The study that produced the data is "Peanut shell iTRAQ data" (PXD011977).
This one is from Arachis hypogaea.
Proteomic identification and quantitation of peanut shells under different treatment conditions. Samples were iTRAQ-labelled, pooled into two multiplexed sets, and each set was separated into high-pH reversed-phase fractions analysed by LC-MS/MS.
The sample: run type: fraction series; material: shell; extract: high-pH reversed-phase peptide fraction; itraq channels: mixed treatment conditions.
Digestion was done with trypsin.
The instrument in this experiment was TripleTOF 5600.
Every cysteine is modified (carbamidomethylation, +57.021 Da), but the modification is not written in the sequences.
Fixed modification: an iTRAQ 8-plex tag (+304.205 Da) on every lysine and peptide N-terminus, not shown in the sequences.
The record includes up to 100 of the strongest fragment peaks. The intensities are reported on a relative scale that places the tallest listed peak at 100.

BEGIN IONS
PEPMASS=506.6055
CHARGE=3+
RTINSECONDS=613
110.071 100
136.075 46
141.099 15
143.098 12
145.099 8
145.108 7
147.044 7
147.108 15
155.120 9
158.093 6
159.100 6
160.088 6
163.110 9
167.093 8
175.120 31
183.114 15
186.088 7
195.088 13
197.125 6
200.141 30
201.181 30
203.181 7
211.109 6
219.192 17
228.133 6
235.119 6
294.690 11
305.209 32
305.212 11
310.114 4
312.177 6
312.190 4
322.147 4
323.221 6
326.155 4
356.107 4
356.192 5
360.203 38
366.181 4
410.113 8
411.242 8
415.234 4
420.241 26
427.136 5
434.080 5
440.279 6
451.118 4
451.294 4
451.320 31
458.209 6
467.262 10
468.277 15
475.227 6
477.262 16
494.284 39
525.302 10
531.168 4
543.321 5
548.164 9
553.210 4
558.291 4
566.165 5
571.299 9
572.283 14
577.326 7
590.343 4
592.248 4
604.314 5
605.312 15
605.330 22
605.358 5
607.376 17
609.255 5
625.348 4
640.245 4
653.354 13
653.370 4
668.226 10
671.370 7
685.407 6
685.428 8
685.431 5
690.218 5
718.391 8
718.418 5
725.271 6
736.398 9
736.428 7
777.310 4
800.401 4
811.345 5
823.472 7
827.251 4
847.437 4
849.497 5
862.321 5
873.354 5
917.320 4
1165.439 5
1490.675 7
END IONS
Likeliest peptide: DGQLELM(+15.99)VHR
Posterior probability: 0.75
Also possible: DGQIELM(+15.99)VHR - 0.20
These differ only by I and L, which have the same mass.
Assigned peaks under the best match:
m/z 110.071: H immonium
m/z 158.093: y1-NH3
m/z 175.120: y1
m/z 305.212: tag ion
m/z 312.177: y2
m/z 411.242: y3
m/z 420.241: b1
m/z 477.262: b2
m/z 494.284: y4-CH4SO
m/z 558.291: y4
m/z 577.326: a3
m/z 605.312: b3
m/z 671.370: y5
m/z 718.391: b4
m/z 800.401: y6
m/z 847.437: b5
m/z 849.497: y7-CH4SO